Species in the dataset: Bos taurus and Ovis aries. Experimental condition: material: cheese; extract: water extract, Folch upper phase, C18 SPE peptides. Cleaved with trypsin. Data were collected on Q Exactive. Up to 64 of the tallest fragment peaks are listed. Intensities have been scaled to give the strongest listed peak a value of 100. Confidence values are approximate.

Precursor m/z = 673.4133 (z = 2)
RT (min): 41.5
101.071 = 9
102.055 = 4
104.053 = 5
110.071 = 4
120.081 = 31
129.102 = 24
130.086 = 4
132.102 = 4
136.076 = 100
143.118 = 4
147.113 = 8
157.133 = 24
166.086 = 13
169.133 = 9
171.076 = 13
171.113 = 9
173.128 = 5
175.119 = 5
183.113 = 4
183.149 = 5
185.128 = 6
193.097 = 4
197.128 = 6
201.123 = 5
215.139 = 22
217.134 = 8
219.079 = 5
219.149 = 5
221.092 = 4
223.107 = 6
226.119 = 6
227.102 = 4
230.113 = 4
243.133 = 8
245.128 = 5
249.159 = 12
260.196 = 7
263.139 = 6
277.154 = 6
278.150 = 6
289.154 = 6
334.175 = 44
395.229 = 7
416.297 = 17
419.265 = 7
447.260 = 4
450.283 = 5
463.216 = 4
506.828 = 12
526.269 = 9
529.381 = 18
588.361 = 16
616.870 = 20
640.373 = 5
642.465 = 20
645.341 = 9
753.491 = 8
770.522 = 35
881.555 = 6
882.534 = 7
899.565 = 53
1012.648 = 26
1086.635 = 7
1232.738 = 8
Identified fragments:
- imm. Q, 101.071
- imm. E, 102.055
- y(1)-H2O, 129.102
- y(1)-NH3, 130.086
- imm. Y, 136.076
- a(2), 143.118
- y(1), 147.113
- b(2), 171.113
- int. GY-CO, 193.097
- int. LE-CO, 215.139
- int. GY, 221.092
- int. LE, 243.133
- int. YL-CO, 249.159
- y(2), 260.196
- int. YL, 277.154
- b(3), 334.175
- y(3), 416.297
- a(4), 419.265
- b(4), 447.260
- y(7)^2+, 450.283
- int. GYLE, 463.216
- y(8)^2+, 506.828
- y(4), 529.381
- y(9)^2+, 588.361
- y(10)^2+, 616.870
- y(5), 642.465
- y(6)-NH3, 753.491
- y(6), 770.522
- y(7)-H2O, 881.555
- y(7)-NH3, 882.534
- y(7), 899.565
- y(8), 1012.648
- b(9), 1086.635
- y(10), 1232.738
Assignment: LGYLEQLLRLK [99%]
Chemical formula: C63H108N16O16 | Mass error: -0.6 ppm | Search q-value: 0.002 | Order not fixed by the main ion series: none